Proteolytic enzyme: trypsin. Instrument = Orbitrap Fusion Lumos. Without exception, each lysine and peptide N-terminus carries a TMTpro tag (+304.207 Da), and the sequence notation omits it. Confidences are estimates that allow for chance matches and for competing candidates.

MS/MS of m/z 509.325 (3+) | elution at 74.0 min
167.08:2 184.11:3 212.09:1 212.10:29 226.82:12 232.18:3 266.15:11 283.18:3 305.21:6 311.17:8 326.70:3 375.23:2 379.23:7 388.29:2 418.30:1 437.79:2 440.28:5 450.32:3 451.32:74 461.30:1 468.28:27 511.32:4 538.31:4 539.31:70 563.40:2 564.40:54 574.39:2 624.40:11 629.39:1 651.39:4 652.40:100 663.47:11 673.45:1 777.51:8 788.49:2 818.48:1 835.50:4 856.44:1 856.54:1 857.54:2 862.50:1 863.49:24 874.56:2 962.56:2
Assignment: YALPNVIK
Probability: 99%
Also possible: none found
Molecular formula: C60[13C]14H122N12[15N]4O17
Calculated monoisotopic mass: 1524.9525 Da
Matched intensity: 86%
Precursor neutral mass: 1524.953 Da
Peaks accounted for: internal PN-CO at 184.11, internal PN at 212.10, tag ion at 305.21, internal PNV at 311.17, y5++ at 437.79, a1 at 440.28, y1 at 451.32, b1 at 468.28, a2 at 511.32, b2 at 539.31, y2 at 564.40, a3 at 624.40, b3 at 652.40, y3 at 663.47, y4 at 777.51, a5 at 835.50, y5-NH3 at 857.54, b5 at 863.49, y5 at 874.56, b6 at 962.56